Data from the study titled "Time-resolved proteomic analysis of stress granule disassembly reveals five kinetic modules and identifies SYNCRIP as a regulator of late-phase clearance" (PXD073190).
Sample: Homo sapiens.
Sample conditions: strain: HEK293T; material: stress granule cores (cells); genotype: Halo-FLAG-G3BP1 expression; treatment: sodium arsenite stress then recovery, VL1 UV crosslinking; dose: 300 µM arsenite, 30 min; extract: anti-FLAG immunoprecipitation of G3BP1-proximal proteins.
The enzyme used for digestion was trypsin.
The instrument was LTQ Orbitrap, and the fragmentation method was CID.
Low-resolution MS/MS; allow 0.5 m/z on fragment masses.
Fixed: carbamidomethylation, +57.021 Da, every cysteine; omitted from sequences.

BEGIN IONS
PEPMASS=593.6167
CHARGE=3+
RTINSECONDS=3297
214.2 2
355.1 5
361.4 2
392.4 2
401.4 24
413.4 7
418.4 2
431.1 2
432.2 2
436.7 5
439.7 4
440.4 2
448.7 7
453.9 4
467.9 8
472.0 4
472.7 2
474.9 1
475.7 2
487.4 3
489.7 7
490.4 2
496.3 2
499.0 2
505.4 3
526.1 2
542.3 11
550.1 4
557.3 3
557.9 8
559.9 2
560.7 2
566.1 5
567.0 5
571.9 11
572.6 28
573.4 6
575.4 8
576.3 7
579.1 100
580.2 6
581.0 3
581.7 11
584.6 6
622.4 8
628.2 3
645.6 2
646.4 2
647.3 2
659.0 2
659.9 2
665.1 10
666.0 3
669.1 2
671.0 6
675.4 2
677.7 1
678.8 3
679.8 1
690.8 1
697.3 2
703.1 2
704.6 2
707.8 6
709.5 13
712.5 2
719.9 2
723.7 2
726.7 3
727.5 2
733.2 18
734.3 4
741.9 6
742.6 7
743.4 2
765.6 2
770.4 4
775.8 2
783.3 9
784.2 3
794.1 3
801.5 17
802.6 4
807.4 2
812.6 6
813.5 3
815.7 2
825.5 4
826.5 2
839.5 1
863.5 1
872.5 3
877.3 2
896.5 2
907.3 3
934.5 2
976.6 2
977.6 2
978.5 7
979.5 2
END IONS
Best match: none found